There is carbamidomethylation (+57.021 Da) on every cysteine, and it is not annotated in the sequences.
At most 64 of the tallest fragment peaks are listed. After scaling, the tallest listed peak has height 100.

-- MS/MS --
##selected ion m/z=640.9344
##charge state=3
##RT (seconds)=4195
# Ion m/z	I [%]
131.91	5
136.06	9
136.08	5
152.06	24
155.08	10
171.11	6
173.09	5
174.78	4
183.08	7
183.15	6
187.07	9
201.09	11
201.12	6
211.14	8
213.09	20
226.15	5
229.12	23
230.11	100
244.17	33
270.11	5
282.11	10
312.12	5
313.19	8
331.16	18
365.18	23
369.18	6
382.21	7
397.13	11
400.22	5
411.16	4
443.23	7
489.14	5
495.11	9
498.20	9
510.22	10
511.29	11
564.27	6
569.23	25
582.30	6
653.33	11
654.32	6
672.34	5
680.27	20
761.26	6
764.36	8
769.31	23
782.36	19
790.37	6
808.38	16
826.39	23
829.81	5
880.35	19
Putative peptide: ASLGS[Phospho]LEGEVEAEASS[Phospho]PK - 55%; AS[Phospho]LGSLEGEVEAEASS[Phospho]PK - 35%
Same sequence; the site is what is uncertain.
Protein match: AHNAK nucleoprotein (Ahnak, E9Q616)
Position in protein: 5521-5538
Organism: Mus musculus
Fragment ions, assuming the first:
- 244.17: y2
- 569.23: y5
- 769.31: y7
- 826.39: b9-H3PO4
- 680.27: y6-H2O
- 880.35: y8-H2O
- 511.29: b6-H3PO4
- 498.20: y4
- 313.19: y3-H3PO4
- 226.15: y2-H2O
- 400.22: y4-H3PO4
- 411.16: y3

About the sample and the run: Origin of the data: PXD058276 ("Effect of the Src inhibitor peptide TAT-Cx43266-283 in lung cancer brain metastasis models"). The sample derives from Mus musculus. Proteolytic enzyme: trypsin. The data come from Q Exactive.